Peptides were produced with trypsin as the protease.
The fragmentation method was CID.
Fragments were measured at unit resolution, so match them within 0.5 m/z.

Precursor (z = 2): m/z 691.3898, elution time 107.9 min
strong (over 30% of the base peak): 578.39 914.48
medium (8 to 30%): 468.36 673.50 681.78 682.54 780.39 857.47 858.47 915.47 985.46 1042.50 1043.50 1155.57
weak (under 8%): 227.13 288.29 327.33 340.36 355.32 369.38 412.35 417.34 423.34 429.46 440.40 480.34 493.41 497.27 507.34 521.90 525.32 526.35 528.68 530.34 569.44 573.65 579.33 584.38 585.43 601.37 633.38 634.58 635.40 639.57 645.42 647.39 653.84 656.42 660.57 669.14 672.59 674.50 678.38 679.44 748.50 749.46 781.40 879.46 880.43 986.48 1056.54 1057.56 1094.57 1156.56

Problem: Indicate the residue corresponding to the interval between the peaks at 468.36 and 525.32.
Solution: They sit 56.96 apart, and that matches glycine (G) (residue mass 57.02).

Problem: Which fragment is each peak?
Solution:
ion	m/z
b2	227.13
y2	288.29
b3	340.36
y3	417.34
a5	440.40
b5	468.36
b6-H2O	507.34
b6	525.32
b6+i	526.35
y4	530.34
y11^2	578.39
y5	645.42
precursor-H2O^2	682.54
y7	857.47
y7+i	858.47
y8	914.48
y8+i	915.47
y9	985.46
y9+i	986.48
y10	1042.50
y10+i	1043.50
b11	1094.57
y11	1155.57
y11+i	1156.56

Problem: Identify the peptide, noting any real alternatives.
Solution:
#1 LILGAGPDDIELR - confident, 99%

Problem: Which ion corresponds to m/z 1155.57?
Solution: m/z 1155.57 is labelled y11, which refers to the last 11 residues (LGAGPDDIELR), charge 1+.

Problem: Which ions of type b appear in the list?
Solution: b2, b3, b5, b6 and b11.